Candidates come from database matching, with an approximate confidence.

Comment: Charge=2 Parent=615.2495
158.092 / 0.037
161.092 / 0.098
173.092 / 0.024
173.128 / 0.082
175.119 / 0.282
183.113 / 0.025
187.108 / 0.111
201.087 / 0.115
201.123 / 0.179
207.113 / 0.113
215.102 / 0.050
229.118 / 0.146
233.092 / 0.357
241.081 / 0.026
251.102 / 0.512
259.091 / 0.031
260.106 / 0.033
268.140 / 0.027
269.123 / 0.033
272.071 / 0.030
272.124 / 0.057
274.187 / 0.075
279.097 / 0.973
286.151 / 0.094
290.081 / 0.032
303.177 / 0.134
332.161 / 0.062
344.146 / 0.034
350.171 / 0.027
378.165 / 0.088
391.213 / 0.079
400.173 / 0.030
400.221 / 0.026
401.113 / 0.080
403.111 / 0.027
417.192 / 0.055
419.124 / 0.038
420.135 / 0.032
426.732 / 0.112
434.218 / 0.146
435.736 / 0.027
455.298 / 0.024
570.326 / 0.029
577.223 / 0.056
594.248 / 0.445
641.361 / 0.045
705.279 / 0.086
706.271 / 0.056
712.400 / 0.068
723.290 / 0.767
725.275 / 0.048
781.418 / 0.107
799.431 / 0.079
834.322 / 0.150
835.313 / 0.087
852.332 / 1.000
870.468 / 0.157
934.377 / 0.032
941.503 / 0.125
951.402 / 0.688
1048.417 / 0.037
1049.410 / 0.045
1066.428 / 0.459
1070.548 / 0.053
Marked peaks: 175.12 [y1 +R], 303.18 [y2 +Q], 434.22 [y3 +M], 594.25 [y4 +C(cam)], 723.29 [y5 +E], 852.33 [y6 +E], 951.40 [y7 +V], 1066.43 [y8 +D], 279.10 [b2 +YD], 378.17 [b3 +V], 158.09 [y1-NH3], 286.15 [y2-NH3], 417.19 [y3-NH3], 577.22 [y4-NH3], 705.28 [y5-H2O], 706.27 [y5-NH3], 834.32 [y6-H2O], 835.31 [y6-NH3], 934.38 [y7-NH3], 1048.42 [y8-H2O], 1049.41 [y8-NH3], 251.10 [a2], 350.17 [a3], 187.11 [int(DV-CO)], 201.12 [int(VE-CO)], 215.10 [int(DV)], 229.12 [int(VE)], 241.08 [int(EE-H2O)], 259.09 [int(EE)], 260.11 [int(MQ)], 272.07 [int(EC(cam)-H2O)], 290.08 [int(EC(cam))], 344.15 [int(DVE)], 401.11 [int(EEC(cam)-H2O)], 419.12 [int(EEC(cam))], 420.14 [int(C(cam)MQ)]
Interpretation: YDVEEC(cam)MQR (0.99)
Modified residues: carbamidomethylation on C6; Chemical formula: C49H76N14O19S2; Theoretical neutral mass: 1228.4853 Da; Bond coverage: 8 of 8; Protein match: DNA-directed RNA polymerase subunit beta (rpoB, Q5LMQ5); Species: Ruegeria pomeroyi; Order not shown by the fragments: none

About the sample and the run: Species in the dataset: Alteromonas macleodii and Ruegeria pomeroyi DSS-3. Protein extracts, tryptic digest; trap and C18 Reprosil-Gold nanoLC column, 190 min formic acid/acetonitrile gradient; Orbitrap Fusion, orbitrap MS1 at 240000 resolution, data-dependent ion-trap MS/MS, label-free. Sample conditions: strain: DSS-3; material: cells; medium: glucose + acetate. Cleavage enzyme: trypsin. The mass spectrometer used for acquisition was Orbitrap Fusion.